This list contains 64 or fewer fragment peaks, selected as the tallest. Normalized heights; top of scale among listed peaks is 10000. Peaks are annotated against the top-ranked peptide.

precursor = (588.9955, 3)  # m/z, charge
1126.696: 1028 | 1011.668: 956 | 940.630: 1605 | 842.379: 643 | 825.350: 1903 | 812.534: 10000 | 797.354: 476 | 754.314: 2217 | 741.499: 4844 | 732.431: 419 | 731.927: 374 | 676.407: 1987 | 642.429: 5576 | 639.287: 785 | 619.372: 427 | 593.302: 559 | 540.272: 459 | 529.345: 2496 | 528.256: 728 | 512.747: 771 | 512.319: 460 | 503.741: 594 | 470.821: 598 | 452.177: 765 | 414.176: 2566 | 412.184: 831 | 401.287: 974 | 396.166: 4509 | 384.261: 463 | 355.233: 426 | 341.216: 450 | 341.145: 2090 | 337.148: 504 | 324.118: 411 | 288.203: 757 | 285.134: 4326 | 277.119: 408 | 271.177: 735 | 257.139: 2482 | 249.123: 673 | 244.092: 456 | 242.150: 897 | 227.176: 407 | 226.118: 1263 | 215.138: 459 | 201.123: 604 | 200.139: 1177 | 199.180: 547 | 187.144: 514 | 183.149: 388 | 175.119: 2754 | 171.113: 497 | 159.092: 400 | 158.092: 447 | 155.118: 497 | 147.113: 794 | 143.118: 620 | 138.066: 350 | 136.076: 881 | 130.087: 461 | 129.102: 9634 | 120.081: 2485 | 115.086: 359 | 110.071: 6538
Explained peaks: 175.119 (y(1) +R), 288.203 (y(2) +L), 401.287 (y(3) +L), 529.345 (y(4) +Q), 642.429 (y(5) +L), 741.499 (y(6) +V), 812.534 (y(7) +A), 940.630 (y(8) +K), 470.821 (y(8)++), 1011.668 (y(9) +A), 1126.696 (y(10) +D), 676.407 (y(12)++ +PQ), 285.134 (b(2) +HF), 414.176 (b(3) +E), 639.287 (b(5) +PQ), 754.314 (b(6) +D), 825.350 (b(7) +A), 512.747 (b(9)++ +KA), 158.092 (y(1)-NH3), 271.177 (y(2)-NH3), 384.261 (y(3)-NH3), 512.319 (y(4)-NH3), 619.372 (y(11)-NH3++), 731.927 (y(13)-H2O++), 396.166 (b(3)-H2O), 503.741 (b(9)-H2O++), 257.139 (a(2)), 797.354 (a(7)), 143.118 (int(AV-CO)), 171.113 (int(AV)), 199.180 (int(LL-CO)), 200.139 (int(AK)), 226.118 (int(PQ)), 227.176 (int(LL)), 242.150 (int(LQ)), 244.092 (int(QD)), 249.123 (int(FE-CO)), 277.119 (int(FE)), 341.145 (int(PQD)), 341.216 (int(VLQ)), 355.233 (int(LQL)), 412.184 (int(PQDA)), 110.071 (imm. H), 120.081 (imm. F), 732.431 (y(13)-H2O++ 13C)
Putative peptide: HFEPQDAKAVLQLLR
Confidence: 0.99
Mods: none; Molecular formula: C80H129N23O22; Monoisotopic mass: 1763.9683 Da; Intensity explained: 80%

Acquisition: Sample details: run type: standard. The technique used to fragment the peptides was HCD. Sample: chemically synthesised peptides.